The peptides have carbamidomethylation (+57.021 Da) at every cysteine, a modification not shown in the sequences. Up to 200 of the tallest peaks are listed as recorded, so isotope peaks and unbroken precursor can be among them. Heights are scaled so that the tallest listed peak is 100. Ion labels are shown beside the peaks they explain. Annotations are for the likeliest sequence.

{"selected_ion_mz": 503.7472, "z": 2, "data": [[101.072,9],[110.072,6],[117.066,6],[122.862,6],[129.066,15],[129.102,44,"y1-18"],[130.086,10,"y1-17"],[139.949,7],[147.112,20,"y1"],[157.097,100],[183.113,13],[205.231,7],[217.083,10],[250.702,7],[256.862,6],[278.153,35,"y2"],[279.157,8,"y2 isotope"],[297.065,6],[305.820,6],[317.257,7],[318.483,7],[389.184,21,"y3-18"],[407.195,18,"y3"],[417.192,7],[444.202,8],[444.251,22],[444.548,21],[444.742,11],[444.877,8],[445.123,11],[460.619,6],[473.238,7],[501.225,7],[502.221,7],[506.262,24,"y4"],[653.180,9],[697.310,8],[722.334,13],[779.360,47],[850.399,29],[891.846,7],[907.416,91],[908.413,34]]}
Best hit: PEICVEMK picked at isotope +1 (0.99)
Monoisotopic mass: 1004.4671 Da

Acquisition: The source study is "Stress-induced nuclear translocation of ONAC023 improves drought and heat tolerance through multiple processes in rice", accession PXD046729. Taxonomy: Oryza sativa. Sample conditions: strain: Zhonghua 11 (japonica); material: seedlings; extract: anti-FLAG immunoprecipitation, in-gel trypsin digest. The instrument used was LTQ Orbitrap Velos.